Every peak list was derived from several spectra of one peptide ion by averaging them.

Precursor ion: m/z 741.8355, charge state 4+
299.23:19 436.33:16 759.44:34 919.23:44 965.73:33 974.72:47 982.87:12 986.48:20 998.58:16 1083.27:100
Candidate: DSEGLANIAEQGDQHQEGVNLGEHSSDK
Certainty: 0.60
Assignments: {"y4+": 436.33, "y7+": 759.44, "y17++": 919.23, "y18++": 982.87, "y9+": 986.48, "y20++": 1083.27}

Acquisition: The sample comes from Zea mays. Fragmented using HCD. Fragment m/z values are accurate only to about 0.5.